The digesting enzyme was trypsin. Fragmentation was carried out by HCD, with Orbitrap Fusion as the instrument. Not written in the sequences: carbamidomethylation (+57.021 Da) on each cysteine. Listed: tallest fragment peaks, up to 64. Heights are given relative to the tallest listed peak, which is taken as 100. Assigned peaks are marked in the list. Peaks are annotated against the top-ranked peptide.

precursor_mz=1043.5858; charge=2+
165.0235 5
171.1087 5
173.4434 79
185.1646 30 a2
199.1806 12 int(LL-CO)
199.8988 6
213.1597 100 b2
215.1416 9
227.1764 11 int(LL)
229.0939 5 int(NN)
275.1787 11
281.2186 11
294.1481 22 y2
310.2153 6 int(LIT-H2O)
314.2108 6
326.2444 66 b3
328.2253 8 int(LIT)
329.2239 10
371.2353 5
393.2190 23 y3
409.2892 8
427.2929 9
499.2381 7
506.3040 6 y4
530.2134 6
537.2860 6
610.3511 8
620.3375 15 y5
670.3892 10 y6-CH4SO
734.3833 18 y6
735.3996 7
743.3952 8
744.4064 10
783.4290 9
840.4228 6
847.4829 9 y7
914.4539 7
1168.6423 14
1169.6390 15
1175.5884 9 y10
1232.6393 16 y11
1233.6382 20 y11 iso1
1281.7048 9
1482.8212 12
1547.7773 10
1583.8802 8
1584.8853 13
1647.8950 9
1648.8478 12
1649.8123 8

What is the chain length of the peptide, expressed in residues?
Residues: 20.

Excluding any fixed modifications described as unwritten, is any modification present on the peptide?
The answer is yes: oxidation on M19.

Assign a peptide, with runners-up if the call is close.
VLLITGGSLGAQEINNIVM(ox)K
Est. probability: 0.99
Not ruled out: none close

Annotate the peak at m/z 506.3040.
The peak at m/z 506.3040 belongs to y4, i.e. the last 4 residues (IVMK), charge 1+.